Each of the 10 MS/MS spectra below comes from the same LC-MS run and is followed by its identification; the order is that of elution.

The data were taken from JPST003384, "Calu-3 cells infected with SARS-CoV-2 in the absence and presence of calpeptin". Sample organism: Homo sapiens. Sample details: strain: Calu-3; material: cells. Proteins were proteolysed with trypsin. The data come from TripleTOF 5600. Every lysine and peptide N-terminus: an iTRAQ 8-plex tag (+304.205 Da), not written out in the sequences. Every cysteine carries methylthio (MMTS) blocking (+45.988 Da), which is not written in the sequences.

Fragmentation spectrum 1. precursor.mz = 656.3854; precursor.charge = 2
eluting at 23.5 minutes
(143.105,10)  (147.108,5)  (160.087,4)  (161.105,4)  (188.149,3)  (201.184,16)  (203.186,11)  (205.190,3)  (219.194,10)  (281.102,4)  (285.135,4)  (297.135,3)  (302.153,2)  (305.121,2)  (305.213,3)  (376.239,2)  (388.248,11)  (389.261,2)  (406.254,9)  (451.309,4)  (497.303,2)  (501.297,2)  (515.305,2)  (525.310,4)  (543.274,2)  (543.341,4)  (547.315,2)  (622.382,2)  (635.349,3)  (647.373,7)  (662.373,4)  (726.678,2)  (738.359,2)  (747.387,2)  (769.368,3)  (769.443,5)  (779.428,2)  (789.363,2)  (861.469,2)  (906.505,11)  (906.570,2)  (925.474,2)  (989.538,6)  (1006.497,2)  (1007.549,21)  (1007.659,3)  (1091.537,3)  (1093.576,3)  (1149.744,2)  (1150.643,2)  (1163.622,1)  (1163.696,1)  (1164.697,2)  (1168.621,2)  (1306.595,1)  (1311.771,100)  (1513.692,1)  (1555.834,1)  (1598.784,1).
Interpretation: THFGGGK, highly likely
Elemental formula: C45[13C]14H94N16[15N]2O15
Organism: Homo sapiens
Ion assignments: b1 (406.254); y1 (451.309); b2-H2O (525.310); y4 (622.382); precursor-H2O²⁺ (647.373); b4 (747.387); y5 (769.443); y6 (906.505)

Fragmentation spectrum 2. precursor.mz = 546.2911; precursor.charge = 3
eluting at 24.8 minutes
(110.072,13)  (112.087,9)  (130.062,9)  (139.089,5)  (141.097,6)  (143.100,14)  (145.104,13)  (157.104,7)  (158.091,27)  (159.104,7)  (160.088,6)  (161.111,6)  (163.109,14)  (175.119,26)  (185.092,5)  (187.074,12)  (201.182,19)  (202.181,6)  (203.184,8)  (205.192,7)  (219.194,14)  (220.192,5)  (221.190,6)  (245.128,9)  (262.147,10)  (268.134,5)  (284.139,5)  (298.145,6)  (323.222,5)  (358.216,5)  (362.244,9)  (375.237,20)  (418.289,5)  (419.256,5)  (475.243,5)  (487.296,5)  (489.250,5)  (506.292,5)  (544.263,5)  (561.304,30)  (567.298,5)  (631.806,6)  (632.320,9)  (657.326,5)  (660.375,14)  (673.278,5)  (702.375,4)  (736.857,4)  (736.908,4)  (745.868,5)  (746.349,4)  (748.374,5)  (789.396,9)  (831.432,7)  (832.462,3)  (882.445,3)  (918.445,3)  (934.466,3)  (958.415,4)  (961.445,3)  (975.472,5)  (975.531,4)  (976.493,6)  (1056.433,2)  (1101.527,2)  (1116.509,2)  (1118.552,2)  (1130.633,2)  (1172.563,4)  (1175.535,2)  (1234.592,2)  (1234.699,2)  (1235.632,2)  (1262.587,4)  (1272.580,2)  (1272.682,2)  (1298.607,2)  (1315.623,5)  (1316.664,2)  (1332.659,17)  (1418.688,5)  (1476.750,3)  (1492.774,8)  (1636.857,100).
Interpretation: GGSRGEEVGELSR, almost certain
Elemental formula: C59[13C]7H113N22[15N]O25
Organism: Homo sapiens
Ion assignments: immonium R-NH3 (112.087); y1-NH3 (158.091); y1 (175.119); y2-NH3 (245.128); y2 (262.147); y3 (375.237); b2 (419.256); b7²⁺ (489.250); b3 (506.292); y5-NH3 (544.263); y5 (561.304); b9²⁺ (567.298); b10²⁺ (631.806); y6 (660.375); b5-NH3 (702.375); y7 (789.396); b6-NH3 (831.432); y8 (918.445); y9 (975.472); precursor (1636.857)

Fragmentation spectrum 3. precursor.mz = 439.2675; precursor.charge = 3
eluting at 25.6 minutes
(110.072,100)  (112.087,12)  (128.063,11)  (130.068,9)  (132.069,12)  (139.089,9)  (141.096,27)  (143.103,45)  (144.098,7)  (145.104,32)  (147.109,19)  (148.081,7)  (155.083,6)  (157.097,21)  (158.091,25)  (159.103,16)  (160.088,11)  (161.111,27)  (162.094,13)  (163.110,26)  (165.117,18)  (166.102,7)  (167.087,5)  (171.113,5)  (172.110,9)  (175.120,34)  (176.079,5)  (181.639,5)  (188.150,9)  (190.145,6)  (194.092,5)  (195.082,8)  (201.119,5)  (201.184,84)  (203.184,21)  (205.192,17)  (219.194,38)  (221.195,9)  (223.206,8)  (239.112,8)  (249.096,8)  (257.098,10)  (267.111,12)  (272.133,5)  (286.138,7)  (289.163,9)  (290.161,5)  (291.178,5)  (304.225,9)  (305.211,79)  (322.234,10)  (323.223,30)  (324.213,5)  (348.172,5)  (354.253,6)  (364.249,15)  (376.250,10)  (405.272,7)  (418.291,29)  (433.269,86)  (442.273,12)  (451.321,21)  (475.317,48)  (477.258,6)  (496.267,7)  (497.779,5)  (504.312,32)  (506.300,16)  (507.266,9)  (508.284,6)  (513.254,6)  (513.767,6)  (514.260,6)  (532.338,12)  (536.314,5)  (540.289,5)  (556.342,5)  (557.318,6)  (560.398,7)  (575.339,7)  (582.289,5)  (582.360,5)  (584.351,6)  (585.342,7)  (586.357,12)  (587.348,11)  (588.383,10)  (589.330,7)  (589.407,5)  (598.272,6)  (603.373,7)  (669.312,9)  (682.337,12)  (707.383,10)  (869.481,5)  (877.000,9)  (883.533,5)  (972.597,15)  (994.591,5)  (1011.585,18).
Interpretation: QVRWVPAR, highly likely
Elemental formula: C53[13C]7H98N19[15N]O13
Organism: Homo sapiens
Ion assignments: immonium R-NH3 (112.087); y1-NH3 (158.091); y3²⁺ (172.110); y1 (175.120); whole tag (305.211); a1 (405.272); b1 (433.269); y4 (442.273); b2 (532.338); y7 (883.533)

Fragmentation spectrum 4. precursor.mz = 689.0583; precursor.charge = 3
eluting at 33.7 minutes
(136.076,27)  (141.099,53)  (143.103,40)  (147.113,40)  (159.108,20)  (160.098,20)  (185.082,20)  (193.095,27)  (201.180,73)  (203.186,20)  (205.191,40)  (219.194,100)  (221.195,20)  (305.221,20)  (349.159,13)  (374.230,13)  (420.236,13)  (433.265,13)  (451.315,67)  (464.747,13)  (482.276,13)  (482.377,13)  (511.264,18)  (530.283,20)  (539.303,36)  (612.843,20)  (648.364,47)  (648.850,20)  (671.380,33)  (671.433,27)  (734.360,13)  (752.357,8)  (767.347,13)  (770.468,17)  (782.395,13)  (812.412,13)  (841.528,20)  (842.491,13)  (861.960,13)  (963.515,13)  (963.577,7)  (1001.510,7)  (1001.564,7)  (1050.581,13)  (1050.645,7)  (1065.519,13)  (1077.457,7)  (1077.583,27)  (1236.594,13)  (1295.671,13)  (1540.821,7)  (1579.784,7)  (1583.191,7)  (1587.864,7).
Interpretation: SRVTQSNFAVGYK, highly likely
Elemental formula: C78[13C]14H149N25[15N]2O26
Organism: Homo sapiens
Ion assignments: immonium Y (136.076); y1 (451.315); b6²⁺ (482.276); b7²⁺ (539.303); b8²⁺ (612.843); b9²⁺ (648.364); y4 (770.468); b7 (1077.583)

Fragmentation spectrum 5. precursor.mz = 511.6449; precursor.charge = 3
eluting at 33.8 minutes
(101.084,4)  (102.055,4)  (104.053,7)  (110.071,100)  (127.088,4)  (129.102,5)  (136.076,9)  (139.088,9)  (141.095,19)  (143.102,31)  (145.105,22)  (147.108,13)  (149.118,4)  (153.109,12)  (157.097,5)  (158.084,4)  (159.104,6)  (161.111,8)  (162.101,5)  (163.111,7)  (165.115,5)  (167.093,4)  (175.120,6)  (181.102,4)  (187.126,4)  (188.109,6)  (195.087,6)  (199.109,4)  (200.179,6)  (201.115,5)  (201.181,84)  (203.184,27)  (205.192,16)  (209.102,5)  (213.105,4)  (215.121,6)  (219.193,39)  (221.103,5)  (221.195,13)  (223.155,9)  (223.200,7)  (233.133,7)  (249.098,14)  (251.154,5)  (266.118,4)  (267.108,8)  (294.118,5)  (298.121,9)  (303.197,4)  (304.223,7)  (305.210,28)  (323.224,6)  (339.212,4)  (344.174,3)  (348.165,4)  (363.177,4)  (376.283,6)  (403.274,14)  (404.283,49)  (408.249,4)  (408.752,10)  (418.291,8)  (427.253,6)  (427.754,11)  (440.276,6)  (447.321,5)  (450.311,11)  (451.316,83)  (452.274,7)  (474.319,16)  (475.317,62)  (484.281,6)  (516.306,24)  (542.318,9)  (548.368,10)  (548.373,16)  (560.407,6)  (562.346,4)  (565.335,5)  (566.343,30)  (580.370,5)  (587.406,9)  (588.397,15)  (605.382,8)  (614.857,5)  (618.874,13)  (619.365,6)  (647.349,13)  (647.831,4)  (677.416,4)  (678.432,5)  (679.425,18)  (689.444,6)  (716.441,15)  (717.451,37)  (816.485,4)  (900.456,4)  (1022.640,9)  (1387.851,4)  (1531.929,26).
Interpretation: VAIEHLDK, almost certain
Elemental formula: C55[13C]14H117N17[15N]2O19
Organism: Homo sapiens
Ion assignments: immonium E (102.055); immonium H (110.071); whole tag (305.210); a1 (376.283); b1 (404.283); y4²⁺ (408.752); b5²⁺ (427.754); a2 (447.321); y1 (451.316); b2 (475.317); a3 (560.407); y7²⁺ (565.335); y2 (566.343); b3 (588.397); y3 (679.425); a4 (689.444); b4 (717.451); y4 (816.485)

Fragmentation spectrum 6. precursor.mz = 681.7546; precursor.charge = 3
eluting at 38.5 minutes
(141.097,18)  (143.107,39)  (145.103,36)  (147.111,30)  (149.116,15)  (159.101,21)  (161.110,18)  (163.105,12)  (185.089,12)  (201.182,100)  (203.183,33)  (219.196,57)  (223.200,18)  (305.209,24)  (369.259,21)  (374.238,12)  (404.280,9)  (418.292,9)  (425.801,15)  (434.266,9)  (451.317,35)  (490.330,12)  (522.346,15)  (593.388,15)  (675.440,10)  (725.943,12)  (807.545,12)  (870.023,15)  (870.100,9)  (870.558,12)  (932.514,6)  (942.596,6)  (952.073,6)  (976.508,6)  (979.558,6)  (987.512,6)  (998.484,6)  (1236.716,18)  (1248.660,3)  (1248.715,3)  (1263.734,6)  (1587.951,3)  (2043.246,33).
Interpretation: KIEQELTAAK, almost certain
Elemental formula: C70[13C]21H159N22[15N]3O26
Organism: Homo sapiens
Ion assignments: whole tag (305.209); b1²⁺ (369.259); b2²⁺ (425.801); y1 (451.317); b3²⁺ (490.330); y2 (522.346); y3 (593.388); b7²⁺ (725.943); b5 (1236.716); precursor (2043.246)

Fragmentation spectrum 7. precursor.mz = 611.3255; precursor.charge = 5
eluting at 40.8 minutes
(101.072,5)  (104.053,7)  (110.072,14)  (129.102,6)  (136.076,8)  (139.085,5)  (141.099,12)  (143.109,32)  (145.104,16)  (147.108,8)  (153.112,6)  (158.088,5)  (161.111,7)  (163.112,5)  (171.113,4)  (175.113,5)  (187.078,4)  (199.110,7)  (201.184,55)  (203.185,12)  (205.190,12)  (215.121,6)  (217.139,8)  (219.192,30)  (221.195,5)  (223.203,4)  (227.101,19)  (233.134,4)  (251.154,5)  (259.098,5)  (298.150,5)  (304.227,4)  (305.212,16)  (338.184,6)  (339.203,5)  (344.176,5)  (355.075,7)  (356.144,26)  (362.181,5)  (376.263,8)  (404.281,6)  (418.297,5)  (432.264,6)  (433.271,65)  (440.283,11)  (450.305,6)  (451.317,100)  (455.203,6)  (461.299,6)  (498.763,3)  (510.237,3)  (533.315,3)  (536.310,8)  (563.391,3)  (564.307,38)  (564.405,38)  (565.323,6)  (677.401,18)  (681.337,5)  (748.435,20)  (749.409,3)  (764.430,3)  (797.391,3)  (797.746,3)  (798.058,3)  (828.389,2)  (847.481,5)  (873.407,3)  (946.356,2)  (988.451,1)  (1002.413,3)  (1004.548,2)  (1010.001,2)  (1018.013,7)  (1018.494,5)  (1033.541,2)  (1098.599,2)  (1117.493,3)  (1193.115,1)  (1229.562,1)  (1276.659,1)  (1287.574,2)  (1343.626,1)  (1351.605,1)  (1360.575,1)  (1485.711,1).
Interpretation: QMIAVADENQNHHLEPEEVLK, highly likely
Elemental formula: C118[13C]14H214N36[15N]2O42S
Organism: Homo sapiens
Ion assignments: immonium Q (101.072); immonium M (104.053); immonium H (110.072); whole tag (305.212); EPE internal (356.144); b1 (433.271); y1 (451.317); a2 (536.310); b2 (564.307); y2 (564.405); y7-H2O²⁺ (565.323); b3 (677.401); b4 (748.435); b18³⁺ (797.391); b15²⁺ (1018.013); b9 (1276.659)

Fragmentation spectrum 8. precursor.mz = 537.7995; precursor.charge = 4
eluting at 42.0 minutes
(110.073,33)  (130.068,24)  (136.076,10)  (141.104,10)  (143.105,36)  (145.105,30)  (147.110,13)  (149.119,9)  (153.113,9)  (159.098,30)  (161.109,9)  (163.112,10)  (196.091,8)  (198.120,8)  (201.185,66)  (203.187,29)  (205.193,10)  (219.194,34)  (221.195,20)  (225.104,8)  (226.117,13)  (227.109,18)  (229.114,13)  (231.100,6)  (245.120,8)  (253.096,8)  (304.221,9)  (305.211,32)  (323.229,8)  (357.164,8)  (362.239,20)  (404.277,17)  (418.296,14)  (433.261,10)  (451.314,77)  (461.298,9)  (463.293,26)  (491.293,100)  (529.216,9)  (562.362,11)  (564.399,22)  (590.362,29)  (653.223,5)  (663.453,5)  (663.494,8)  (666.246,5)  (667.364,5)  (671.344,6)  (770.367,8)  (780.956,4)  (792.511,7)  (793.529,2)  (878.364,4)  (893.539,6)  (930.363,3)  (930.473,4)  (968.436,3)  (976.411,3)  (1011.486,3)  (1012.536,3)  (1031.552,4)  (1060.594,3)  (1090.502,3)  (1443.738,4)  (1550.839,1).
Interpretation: WVPQMGDHTEVLK, almost certain
Elemental formula: C83[13C]14H154N24[15N]2O26S
Organism: Homo sapiens
Ion assignments: immonium H (110.073); whole tag (305.211); y1 (451.314); a1 (463.293); b1 (491.293); a2 (562.362); y2 (564.399); b2 (590.362); y9²⁺ (667.364); y4 (792.511); y10-H2O (1443.738)

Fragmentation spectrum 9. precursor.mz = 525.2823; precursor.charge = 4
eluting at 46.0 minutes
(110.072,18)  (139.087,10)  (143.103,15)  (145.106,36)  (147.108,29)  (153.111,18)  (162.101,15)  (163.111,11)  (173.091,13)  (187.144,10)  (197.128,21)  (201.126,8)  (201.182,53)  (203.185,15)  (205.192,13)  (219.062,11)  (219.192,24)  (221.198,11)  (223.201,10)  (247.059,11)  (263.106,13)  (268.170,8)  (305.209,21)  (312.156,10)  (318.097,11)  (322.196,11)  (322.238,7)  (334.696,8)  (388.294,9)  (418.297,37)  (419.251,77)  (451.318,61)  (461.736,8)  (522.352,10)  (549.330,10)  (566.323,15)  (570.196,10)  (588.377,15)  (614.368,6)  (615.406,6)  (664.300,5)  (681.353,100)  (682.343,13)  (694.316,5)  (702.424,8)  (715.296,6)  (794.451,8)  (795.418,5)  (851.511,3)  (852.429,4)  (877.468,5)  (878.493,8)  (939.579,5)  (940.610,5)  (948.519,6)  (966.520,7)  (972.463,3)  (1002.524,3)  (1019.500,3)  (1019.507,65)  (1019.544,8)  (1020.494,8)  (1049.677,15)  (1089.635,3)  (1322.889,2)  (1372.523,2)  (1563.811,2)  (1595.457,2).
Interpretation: NFDLTAIPCANHK, almost certain
Elemental formula: C78[13C]14H148N24[15N]2O25S2
Organism: Homo sapiens
Ion assignments: immonium H (110.072); b1 (419.251); y1 (451.318); y5²⁺ (461.736); b2 (566.323); y2 (588.377); b3 (681.353); y3 (702.424); b5-H2O (877.468); b6-H2O (948.519); b6 (966.520); y6 (1019.507)

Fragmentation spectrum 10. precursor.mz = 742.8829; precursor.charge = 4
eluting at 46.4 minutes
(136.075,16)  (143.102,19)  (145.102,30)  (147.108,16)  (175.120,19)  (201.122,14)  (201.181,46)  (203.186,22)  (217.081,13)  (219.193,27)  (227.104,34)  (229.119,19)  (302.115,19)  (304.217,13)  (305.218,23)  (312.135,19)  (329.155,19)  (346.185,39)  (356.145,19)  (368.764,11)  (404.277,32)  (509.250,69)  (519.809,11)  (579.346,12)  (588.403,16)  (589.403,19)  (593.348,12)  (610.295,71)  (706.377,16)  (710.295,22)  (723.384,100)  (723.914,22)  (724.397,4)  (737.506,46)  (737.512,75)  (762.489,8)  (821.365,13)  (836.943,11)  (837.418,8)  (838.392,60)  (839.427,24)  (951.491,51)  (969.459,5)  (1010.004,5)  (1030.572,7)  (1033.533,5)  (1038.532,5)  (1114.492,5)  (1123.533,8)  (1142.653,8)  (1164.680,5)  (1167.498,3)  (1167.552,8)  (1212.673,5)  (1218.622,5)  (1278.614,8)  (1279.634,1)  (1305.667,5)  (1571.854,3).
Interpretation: KPGM(ox)FFNPEESELDLTYGNR, almost certain
Elemental formula: C118[13C]14H202N32[15N]2O41S
Organism: Homo sapiens
Ion assignments: immonium Y (136.075); y1 (175.120); LD-CO internal (201.122); ES internal (217.081); PE internal (227.104); LD internal (229.119); PGM(ox) internal (302.115); y3-NH3 (329.155); y3 (346.185); PEE internal (356.145); y4 (509.250); b4²⁺ (519.809); b5²⁺ (593.348); y5 (610.295); PGM(ox)FFN internal (710.295); y6 (723.384); b7²⁺ (723.914); b1 (737.512); y7-NH3 (821.365); b9²⁺ (836.943); y7 (838.392); y8 (951.491); y10 (1167.552); y11-H2O (1278.614)